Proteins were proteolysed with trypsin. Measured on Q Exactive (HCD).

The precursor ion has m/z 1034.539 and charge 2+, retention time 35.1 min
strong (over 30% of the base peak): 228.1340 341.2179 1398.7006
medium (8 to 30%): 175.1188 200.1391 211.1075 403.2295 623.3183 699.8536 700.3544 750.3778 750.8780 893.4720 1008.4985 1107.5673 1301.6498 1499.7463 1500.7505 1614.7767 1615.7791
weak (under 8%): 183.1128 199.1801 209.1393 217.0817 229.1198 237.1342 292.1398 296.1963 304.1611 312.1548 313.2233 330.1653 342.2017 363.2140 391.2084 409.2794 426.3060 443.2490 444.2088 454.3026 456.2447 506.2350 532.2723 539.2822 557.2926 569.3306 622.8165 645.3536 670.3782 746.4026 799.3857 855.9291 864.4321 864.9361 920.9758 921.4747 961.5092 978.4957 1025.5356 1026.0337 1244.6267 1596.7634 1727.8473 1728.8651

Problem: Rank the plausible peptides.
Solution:
- INIIDTPGHVDFTIEVER	95%

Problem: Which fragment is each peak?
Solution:
  175.12 y1
  200.14 a2
  209.14 int HV-CO
  211.11 b2-NH3
  217.08 int DT
  228.13 b2
  229.12 int ID
  237.13 int HV
  292.14 int PGH
  304.16 y2
  312.15 int IDT-H2O
  313.22 a3
  330.17 int IDT
  341.22 b3
  342.20 int IID
  391.21 int PGHV
  403.23 y3
  426.31 a4
  443.25 int IIDT
  454.30 b4
  456.24 int NIID
  506.24 int PGHVD
  532.27 y4
  569.33 b5
  622.82 y10++
  623.32 y10++ M+1
  645.35 y5
  670.38 b6
  699.85 y12++
  700.35 y12++ M+1
  746.40 y6
  750.38 y13++
  750.88 y13++ M+1
  864.43 y15++
  864.94 y15++ M+1
  893.47 y7
  920.98 y16++
  921.47 y16++ M+1
  961.51 b9
  1008.50 y8
  1025.54 parent-H2O++
  1026.03 parent-NH3++
  1107.57 y9
  1244.63 y10
  1301.65 y11
  1398.70 y12
  1499.75 y13
  1500.75 y13 M+1
  1596.76 y14-H2O
  1614.78 y14
  1615.78 y14 M+1
  1727.85 y15
  1728.87 y15 M+1

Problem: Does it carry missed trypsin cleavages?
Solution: Count: 0.